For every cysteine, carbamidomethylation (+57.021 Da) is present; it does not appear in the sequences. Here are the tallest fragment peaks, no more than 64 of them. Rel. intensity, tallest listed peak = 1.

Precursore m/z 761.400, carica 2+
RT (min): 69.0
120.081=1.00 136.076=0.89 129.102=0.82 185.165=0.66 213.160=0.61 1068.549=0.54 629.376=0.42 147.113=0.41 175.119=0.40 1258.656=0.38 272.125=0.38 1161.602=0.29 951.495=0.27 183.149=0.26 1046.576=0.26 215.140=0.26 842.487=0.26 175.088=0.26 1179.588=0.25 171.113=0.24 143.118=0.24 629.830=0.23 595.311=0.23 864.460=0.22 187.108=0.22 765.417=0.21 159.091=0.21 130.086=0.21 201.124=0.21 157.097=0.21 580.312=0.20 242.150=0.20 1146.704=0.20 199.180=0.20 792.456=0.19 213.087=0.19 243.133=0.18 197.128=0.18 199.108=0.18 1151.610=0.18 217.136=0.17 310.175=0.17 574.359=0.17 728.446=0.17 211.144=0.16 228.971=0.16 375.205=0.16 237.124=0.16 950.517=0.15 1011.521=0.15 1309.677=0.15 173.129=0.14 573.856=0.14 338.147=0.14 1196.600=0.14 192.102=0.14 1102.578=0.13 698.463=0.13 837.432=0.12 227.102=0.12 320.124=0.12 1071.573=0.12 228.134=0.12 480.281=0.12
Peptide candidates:
* GVDVSLWGIN[Deamidated]AVYK - near certain, 99%
Molecular formula: C71H108N16O21
Bonds covered: 9 of 13
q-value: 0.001
Neutral mass: 1520.785 Da
Order not fixed by the main ion series: G1-V2, S5-L6, G8-I9, A11-V12
Interpreted peaks:
129.102: a2
130.086: y1-NH3
136.076: imm Y
147.113: y1
157.097: b2
159.091: imm W
272.125: b3
310.175: y2
480.281: y4
595.311: y5
765.417: y7
951.495: y8
1151.610: y10

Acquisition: Sample details: organism: Metallosphaera javensis; material: whole cells; treatment: none (host monoculture). Digestion enzyme: trypsin. Fragmentation: HCD; instrument: Orbitrap Exploris 480.